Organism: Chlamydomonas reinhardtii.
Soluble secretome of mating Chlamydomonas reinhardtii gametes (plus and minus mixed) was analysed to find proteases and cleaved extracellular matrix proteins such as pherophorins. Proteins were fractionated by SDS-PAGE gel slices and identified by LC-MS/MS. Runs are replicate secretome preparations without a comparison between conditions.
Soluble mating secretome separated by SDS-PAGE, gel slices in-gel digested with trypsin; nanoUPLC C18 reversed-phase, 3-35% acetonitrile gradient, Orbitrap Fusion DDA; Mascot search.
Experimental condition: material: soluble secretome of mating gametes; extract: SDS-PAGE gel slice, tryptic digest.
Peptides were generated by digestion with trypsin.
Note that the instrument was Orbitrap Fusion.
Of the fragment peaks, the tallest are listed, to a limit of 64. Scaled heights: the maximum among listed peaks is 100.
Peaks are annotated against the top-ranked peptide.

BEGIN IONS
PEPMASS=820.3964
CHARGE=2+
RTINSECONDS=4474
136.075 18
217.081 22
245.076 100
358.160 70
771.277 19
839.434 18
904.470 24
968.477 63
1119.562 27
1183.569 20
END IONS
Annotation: immonium Y (136.075) | a(2) (217.081) | b(2) (245.076) | b(3) (358.160) | y(8) (968.477) | y(10)-CH4SO (1119.562) | y(10) (1183.569)
Best hit: DELVSQPYVDM(ox)TVK
Posterior probability: 90%
Not ruled out: none close
Mods: oxidation on M11 | Error: -1.7 ppm | Share of listed intensity explained: 84% | Cleavages seen: 4 of 13 | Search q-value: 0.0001 | Organism: Chlamydomonas reinhardtii | Order not shown by the fragments: D1-E2, S5-Q6, P7-K14